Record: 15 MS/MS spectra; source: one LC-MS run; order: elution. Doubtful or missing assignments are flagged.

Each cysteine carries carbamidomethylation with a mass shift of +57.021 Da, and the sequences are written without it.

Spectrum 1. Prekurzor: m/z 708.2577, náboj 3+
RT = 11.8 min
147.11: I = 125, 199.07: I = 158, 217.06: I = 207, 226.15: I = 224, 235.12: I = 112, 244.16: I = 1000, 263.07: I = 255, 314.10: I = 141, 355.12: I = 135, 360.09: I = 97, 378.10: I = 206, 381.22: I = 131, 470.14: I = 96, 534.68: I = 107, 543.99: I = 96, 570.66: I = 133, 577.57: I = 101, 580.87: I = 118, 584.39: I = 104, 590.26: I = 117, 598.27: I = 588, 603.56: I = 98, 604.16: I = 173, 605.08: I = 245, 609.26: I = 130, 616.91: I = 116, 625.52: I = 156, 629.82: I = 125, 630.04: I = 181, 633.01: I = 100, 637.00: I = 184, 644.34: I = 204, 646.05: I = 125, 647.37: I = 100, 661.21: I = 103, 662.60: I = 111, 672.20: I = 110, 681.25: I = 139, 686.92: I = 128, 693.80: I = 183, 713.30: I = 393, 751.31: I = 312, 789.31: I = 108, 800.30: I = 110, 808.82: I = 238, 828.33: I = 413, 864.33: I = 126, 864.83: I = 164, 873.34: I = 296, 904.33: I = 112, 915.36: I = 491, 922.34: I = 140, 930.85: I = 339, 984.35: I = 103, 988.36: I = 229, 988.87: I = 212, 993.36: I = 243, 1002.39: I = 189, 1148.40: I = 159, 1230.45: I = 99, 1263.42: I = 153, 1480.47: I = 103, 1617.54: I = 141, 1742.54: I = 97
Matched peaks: y1+ +K at 147.11, y2+ +P at 244.16, y3+ +H at 381.22, y5+ +GC at 598.27, y6+ +D at 713.30, y7+ +D at 828.33, y8+ +S at 915.36, y9+ +S at 1002.39, y12++ +RNN at 693.80, y13++ +D at 751.31, y14++ +D at 808.82, y15++ +E at 873.34, y16++ +D at 930.85, y17++ +D at 988.36, b2+ +M[Oxidation]D at 263.07, b3+ +D at 378.10, b15+ at 1742.54, y2-H2O+ at 226.15, y14-NH3++ at 800.30, y15-H2O++ at 864.33, y15-NH3++ at 864.83, y16-NH3++ at 922.34, b2-CH4SO+ at 199.07, b3-CH4SO+ at 314.10, b3-H2O+ at 360.09, prec-CH4SO+++ at 686.92, internal HP at 235.12, internal GCH at 355.12, internal DGCH at 470.14
Suggested sequence: M[Oxidation]DDEDDRNNSSDDGCHPK (almost certain, 99%)
Precursor mass error: -4.1 ppm; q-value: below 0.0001; From protein: Apextrin C-terminal domain-containing protein (MEDL_28642, A0A8S3S184)

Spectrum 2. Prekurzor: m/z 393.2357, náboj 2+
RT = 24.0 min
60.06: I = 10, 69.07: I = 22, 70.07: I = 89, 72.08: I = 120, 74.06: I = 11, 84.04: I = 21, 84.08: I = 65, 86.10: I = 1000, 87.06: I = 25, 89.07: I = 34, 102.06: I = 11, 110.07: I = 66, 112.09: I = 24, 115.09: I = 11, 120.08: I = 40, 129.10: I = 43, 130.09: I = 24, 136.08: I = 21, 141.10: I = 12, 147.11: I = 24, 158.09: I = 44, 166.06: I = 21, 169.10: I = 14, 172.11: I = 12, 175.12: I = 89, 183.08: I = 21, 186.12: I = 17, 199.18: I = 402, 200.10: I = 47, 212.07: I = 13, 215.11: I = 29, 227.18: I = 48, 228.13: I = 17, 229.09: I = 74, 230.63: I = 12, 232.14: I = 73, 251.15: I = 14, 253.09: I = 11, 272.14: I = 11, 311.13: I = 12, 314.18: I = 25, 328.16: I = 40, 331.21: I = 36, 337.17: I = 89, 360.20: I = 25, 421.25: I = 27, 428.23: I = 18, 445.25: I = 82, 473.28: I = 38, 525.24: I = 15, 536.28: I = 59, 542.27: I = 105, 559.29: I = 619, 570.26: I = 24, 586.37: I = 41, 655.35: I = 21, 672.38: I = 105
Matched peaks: y1+ +R at 175.12, y2+ +G at 232.14, y3+ +V at 331.21, y4+ +N at 445.25, y5+ +N at 559.29, y6+ +I at 672.38, b2+ +LI at 227.18, y1-NH3+ at 158.09, y2-NH3+ at 215.11, y3-NH3+ at 314.18, y4-NH3+ at 428.23, y5-NH3+ at 542.27, y6-NH3+ at 655.35, a2+ at 199.18, internal IN at 228.13, internal NN at 229.09, internal NNV at 328.16, immonium V at 72.08, immonium L/I at 86.10, immonium N at 87.06, immonium R-NH3 at 112.09
Suggested sequence: LINNVGR (highly likely, 95%)
Precursor mass error: +1.7 ppm; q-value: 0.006; From protein: Alpha-1,4 glucan phosphorylase (MEDL_3812, A0A8S3PZL0)

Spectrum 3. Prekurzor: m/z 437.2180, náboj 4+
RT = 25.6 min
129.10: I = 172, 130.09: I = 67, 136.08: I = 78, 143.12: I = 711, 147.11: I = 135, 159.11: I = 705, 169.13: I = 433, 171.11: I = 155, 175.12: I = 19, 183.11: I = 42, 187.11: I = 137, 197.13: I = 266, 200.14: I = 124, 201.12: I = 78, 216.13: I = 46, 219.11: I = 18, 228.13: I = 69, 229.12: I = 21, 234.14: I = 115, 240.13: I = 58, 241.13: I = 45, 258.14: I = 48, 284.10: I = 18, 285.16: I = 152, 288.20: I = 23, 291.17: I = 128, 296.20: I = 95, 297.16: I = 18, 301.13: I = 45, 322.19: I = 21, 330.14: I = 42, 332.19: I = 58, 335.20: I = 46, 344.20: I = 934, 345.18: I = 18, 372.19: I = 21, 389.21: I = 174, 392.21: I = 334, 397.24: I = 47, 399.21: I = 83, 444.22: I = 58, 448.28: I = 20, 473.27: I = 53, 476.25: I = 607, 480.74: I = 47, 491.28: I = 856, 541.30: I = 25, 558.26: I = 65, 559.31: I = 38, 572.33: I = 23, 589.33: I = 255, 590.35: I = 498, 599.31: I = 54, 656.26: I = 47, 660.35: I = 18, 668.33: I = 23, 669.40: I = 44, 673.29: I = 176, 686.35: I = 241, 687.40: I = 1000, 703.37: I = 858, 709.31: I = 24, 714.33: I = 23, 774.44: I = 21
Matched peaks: none
Suggested sequence: unknown
Seems to contain ions of: SVPVVTGSK (2+), giving y1+ at 147.11, b2+ at 187.11, y2+ at 234.14, y3+ at 291.17, y4+ at 392.21, y5+ at 491.28, y6+ at 590.35, y7+ at 687.40

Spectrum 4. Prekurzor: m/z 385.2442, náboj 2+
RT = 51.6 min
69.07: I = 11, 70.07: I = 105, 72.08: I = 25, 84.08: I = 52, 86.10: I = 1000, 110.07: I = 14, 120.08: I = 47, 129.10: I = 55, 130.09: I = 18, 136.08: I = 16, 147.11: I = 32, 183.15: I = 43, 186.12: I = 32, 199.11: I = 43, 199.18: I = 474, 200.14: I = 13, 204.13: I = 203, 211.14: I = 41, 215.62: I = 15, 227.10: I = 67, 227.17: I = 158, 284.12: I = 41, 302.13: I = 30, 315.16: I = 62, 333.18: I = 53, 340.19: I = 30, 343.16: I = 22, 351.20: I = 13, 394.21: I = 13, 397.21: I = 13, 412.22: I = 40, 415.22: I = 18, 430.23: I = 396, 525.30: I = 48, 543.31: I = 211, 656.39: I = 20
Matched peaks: y1+ +K at 147.11, y2+ +G at 204.13, y3+ +E at 333.18, y4+ +P at 430.23, y4++ at 215.62, y5+ +L at 543.31, y6+ +I at 656.39, b2+ +LI at 227.17, y1-H2O+ at 129.10, y1-NH3+ at 130.09, y2-H2O+ at 186.12, y3-H2O+ at 315.16, y4-H2O+ at 412.22, y5-H2O+ at 525.30, a2+ at 199.18, internal LP-CO at 183.15, internal PE-CO at 199.11, internal LP at 211.14, internal PE at 227.10, internal PEG at 284.12, internal LPE at 340.19, internal LPEG at 397.21, immonium P at 70.07, immonium K-NH3 at 84.08, immonium L/I at 86.10
Suggested sequence: LILPEGK (highly likely, 95%)
Precursor mass error: -0.9 ppm; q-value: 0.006; From protein: Amine oxidase (MEDL_41478, A0A8S3TAR4)

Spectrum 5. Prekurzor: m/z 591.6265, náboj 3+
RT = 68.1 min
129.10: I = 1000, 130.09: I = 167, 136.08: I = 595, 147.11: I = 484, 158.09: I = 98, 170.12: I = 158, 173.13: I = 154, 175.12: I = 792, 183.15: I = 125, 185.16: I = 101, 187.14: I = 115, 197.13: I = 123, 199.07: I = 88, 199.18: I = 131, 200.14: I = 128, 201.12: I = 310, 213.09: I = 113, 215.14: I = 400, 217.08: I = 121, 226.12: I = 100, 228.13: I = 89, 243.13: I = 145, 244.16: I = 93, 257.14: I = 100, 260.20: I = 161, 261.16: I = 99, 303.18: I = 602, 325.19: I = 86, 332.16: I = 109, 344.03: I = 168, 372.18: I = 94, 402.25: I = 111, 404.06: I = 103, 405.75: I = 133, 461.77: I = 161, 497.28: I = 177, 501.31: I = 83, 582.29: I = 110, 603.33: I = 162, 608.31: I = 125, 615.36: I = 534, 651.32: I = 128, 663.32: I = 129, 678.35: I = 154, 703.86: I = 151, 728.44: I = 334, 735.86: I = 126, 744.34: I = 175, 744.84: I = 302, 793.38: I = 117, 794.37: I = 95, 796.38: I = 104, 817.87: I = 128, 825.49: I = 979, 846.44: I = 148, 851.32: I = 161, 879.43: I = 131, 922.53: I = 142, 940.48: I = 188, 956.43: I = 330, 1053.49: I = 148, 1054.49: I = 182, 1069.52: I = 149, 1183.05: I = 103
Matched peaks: y1+ +R at 175.12, y2+ +Q at 303.18, y3+ +V at 402.25, y4+ +V at 501.31, y5+ +N at 615.36, y6+ +L at 728.44, y7+ +P at 825.49, y8+ +P at 922.53, y8++ at 461.77, b3+ +ALM[Oxidation] at 332.16, b7+ at 851.32, y1-NH3+ at 158.09, internal PLN at 325.19
Suggested sequence: ALM[Oxidation]M[Oxidation]EENPPLNVVQR (almost certain, 99%)
Precursor mass error: -1.1 ppm; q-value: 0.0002; From protein: Ras GTPase-activating-like protein IQGAP1,Ras GTPase-activating-like protein IQGAP3,Ras GTPase-activating-like protein IQGAP2 (MEDL_30399, A0A8S3S8P5)

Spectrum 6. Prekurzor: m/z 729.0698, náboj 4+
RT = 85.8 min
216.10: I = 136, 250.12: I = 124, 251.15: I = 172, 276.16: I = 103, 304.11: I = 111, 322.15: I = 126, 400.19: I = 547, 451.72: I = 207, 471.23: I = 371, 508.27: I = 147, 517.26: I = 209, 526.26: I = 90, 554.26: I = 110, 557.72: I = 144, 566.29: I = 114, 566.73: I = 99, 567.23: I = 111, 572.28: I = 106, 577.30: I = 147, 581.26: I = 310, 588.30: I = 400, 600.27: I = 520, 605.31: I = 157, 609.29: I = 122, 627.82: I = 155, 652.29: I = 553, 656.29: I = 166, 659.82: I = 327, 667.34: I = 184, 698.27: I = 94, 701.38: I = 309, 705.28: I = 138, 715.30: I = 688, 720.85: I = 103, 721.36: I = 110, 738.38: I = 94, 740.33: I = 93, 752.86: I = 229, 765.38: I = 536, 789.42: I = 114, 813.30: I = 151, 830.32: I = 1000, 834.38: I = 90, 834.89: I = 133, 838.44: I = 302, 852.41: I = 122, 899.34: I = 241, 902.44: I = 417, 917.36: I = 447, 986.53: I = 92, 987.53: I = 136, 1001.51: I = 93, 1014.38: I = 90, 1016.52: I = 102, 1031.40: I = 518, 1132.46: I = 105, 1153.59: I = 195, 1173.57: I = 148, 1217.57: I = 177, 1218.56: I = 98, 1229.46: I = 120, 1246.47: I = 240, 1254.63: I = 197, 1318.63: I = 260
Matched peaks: none
Suggested sequence: no confident match

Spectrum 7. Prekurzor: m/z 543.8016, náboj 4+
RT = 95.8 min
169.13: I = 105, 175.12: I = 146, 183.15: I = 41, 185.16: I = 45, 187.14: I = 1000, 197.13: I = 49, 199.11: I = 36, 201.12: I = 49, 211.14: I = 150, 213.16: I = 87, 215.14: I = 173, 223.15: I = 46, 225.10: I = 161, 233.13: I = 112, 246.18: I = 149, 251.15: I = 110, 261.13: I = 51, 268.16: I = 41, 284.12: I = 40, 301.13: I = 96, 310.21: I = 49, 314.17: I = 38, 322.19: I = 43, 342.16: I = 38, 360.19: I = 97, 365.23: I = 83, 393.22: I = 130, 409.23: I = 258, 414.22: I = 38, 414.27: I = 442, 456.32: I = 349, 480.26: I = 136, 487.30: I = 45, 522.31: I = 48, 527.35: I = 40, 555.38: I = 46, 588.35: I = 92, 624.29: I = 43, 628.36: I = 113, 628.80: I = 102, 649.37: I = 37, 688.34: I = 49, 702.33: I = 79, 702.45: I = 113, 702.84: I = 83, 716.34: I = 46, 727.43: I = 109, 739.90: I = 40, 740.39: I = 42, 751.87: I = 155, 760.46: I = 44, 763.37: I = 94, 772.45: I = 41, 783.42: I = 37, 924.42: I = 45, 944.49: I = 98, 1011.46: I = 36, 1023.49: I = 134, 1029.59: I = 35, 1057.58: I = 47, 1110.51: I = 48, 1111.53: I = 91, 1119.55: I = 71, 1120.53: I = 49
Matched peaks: y2+ +VK at 246.18, y4+ +PL at 456.32, y5+ +V at 555.38, y6+ +F at 702.45, y13++ at 739.90, y14++ +S at 783.42, b2+ +TI at 215.14, b2-H2O+ at 197.13, b3-H2O+ at 268.16, b10-H2O++ at 480.26, a2+ at 187.14, internal PAD at 284.12, internal VPL at 310.21, internal ALH at 322.19, internal AALH at 393.22, y13++ 13C at 740.39
Suggested sequence: TIAALHSPADLENHFVPLVK (highly likely, 90%)
Precursor mass error: +1.6 ppm; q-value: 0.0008; From protein: PPP2R1 (MEDL_18383, A0A8S3R522)

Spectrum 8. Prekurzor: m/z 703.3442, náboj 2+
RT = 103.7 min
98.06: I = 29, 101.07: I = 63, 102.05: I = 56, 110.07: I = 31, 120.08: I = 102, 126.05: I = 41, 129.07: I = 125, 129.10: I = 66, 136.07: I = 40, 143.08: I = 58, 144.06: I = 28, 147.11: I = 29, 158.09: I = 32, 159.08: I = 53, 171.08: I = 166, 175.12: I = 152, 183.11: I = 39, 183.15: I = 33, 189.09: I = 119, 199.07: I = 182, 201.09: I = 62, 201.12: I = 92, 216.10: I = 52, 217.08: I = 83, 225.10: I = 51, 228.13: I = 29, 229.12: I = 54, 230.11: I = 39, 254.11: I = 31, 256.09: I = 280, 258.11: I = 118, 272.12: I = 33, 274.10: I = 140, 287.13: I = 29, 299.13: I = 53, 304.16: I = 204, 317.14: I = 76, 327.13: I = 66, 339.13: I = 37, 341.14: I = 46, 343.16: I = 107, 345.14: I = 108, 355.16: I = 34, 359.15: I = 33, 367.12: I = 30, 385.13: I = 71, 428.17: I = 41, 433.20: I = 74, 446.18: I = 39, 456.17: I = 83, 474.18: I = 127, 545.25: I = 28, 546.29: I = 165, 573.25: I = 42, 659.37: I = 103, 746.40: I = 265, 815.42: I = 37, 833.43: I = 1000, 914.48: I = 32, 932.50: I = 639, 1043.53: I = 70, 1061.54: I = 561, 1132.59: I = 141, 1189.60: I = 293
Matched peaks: none
Suggested sequence: unassigned

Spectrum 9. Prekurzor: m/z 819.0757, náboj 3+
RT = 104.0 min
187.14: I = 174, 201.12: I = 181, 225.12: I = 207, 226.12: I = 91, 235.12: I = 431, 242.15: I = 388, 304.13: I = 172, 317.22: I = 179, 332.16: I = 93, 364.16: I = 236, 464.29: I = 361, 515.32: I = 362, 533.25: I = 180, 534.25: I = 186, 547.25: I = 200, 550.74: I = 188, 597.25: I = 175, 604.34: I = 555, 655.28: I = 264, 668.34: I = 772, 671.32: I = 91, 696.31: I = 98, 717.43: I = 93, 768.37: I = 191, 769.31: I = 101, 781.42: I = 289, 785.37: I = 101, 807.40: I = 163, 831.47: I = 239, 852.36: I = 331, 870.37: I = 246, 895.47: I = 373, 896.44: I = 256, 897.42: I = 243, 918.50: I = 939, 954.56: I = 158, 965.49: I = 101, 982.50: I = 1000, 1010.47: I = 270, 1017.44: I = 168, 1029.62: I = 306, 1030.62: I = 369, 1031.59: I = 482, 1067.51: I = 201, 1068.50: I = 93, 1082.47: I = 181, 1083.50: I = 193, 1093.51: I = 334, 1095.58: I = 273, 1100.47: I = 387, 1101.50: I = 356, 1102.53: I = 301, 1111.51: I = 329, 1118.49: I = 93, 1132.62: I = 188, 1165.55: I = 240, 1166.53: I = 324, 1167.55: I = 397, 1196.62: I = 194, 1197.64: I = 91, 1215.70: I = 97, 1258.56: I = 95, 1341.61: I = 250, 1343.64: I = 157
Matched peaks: none
Suggested sequence: no peptide assigned

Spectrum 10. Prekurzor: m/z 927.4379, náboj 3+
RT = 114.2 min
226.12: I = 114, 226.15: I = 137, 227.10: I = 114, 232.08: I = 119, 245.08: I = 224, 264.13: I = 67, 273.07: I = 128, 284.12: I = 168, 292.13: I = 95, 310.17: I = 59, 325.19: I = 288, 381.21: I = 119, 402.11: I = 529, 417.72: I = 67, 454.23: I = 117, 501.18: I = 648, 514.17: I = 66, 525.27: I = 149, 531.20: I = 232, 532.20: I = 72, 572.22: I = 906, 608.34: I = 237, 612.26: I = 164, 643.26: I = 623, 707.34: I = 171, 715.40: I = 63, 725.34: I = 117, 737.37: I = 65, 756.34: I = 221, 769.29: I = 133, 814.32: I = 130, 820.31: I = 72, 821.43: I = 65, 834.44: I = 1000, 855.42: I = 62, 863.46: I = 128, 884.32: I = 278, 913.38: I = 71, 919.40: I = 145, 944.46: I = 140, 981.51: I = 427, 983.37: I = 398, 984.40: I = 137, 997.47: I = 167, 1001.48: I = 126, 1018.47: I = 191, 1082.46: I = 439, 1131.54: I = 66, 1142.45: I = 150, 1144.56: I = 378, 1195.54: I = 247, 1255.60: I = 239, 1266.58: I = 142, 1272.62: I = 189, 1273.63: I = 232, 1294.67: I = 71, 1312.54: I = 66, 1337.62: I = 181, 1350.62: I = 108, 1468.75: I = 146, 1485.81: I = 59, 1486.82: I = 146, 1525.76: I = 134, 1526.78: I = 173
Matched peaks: none
Suggested sequence: no confident match

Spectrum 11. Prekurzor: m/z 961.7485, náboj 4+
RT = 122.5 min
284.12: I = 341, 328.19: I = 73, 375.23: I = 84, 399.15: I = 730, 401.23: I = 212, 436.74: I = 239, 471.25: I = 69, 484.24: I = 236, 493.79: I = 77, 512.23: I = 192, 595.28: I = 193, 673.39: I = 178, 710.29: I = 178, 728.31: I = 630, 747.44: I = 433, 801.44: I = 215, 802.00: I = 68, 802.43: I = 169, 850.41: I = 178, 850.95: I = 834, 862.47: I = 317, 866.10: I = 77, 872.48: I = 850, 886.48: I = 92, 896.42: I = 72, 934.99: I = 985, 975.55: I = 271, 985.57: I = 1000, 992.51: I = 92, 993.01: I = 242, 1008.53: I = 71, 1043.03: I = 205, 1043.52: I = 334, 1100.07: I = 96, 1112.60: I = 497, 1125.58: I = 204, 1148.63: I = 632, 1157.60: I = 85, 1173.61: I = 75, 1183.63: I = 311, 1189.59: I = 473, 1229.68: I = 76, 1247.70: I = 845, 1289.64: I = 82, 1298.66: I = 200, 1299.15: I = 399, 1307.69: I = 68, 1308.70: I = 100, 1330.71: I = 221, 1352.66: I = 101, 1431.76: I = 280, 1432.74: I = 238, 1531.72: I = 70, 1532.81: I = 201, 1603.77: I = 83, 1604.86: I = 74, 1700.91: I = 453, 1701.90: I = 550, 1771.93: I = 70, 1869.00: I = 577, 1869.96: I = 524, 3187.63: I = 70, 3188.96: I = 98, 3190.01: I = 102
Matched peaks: none
Suggested sequence: none found
Seems to contain ions of: KGSITSVQAIYVPADDLTDPAPATTFAHLDATTVLSR (4+), giving y3+ at 375.23, b7+ at 673.39, y7+ at 747.44, b8+ at 801.44, y8+ at 862.47, b9+ at 872.48, y9+ at 975.55, b10+ at 985.57, y10+ at 1112.60, b11+ at 1148.63, b12+ at 1247.70, y12+ at 1330.71, y13+ at 1431.76, y14+ at 1532.81, y17+ at 1771.93, y18+ at 1869.00

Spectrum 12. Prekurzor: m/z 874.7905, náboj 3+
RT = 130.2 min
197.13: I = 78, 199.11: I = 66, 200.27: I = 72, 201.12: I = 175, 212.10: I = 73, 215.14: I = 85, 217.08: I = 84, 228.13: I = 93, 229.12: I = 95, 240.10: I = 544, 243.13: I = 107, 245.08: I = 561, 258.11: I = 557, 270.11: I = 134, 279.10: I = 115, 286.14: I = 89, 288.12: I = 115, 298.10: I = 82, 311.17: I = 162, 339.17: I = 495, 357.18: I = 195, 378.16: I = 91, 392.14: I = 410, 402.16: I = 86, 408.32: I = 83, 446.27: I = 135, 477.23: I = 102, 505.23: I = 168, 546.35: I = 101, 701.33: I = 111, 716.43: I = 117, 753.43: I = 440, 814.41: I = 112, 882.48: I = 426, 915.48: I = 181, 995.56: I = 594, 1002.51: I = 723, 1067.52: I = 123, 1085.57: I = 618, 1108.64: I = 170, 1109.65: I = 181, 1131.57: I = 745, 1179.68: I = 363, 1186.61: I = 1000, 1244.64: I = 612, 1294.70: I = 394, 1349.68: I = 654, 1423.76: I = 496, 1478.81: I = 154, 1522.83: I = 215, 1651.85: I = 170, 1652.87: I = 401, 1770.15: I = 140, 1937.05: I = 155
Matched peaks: none
Suggested sequence: unassigned

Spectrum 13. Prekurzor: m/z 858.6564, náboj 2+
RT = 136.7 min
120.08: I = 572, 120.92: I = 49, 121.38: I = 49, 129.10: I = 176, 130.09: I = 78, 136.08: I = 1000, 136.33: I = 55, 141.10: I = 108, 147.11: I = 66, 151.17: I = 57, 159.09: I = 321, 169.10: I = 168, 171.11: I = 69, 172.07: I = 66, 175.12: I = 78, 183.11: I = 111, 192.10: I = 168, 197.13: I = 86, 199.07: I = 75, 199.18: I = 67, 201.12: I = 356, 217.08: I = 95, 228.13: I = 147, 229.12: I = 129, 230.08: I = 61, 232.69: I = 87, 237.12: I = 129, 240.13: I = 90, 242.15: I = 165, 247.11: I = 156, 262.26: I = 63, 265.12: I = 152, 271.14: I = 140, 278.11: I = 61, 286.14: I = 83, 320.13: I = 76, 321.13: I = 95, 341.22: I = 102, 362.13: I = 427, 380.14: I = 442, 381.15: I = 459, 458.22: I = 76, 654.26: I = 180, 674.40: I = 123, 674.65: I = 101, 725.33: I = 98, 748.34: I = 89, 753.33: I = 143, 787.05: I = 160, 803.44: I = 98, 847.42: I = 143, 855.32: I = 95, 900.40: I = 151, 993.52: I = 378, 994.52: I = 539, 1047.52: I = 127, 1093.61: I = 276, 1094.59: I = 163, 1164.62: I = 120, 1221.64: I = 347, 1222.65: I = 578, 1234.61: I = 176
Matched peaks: none
Suggested sequence: no peptide assigned

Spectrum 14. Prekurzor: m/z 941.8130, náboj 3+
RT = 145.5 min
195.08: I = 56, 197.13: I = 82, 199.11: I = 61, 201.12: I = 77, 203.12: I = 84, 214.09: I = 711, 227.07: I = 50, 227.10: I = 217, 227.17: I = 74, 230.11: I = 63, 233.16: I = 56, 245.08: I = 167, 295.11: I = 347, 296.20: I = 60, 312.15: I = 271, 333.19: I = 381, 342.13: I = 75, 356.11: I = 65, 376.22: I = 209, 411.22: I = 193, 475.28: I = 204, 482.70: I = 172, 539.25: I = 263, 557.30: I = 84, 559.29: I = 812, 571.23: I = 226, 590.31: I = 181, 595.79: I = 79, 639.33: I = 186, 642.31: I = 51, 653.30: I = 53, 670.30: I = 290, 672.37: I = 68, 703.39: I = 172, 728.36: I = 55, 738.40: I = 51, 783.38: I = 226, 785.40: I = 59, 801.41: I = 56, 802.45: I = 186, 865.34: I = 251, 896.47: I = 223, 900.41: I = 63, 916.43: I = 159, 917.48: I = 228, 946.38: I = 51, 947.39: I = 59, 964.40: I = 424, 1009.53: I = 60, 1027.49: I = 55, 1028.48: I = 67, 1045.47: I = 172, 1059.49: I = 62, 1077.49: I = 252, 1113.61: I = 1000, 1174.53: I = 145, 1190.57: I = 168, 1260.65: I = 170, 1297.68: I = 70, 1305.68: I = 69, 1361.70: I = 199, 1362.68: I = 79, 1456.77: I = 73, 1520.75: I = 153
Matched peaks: none
Suggested sequence: no peptide assigned
Seems to contain ions of: LFDQWEDNDEDELEEDELPEWK (3+), giving y2+ at 333.19, y4+ at 559.29, y5+ at 672.37, y6+ at 801.41, y7+ at 916.43, y9+ at 1174.53

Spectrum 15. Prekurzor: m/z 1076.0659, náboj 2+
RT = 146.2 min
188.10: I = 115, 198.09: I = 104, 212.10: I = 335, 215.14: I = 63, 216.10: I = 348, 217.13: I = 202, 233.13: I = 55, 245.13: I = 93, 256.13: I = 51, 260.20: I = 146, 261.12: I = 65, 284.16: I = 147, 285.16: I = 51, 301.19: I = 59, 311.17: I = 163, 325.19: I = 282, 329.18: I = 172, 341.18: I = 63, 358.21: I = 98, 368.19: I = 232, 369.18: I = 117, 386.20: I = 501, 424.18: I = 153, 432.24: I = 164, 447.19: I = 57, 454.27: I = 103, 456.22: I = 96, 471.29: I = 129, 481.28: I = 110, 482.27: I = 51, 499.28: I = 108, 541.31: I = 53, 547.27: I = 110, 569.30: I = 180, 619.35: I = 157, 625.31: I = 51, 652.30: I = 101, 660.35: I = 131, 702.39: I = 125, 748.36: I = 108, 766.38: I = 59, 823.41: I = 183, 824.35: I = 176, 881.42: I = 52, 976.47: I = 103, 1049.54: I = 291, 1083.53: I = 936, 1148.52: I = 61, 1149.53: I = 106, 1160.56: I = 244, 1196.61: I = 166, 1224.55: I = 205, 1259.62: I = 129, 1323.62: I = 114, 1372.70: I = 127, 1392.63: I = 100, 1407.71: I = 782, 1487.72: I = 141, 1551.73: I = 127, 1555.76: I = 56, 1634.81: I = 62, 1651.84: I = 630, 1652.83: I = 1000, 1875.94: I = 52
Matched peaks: none
Suggested sequence: no peptide assigned
Seems to contain ions of: VLGPSFDLVDEVDM[Oxidation]PFSIR (2+), giving b5+ at 454.27, y5+ at 619.35, y7+ at 881.42, y10+ at 1224.55, y13+ at 1551.73

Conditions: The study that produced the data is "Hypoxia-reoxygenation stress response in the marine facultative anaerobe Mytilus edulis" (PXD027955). Organism: Mytilus edulis. Recorded for this sample: material: digestive gland mitochondria; extract: phosphoprotein enrichment; treatment: normoxic control. Proteolysis was carried out with trypsin. Which instrument? Q Exactive.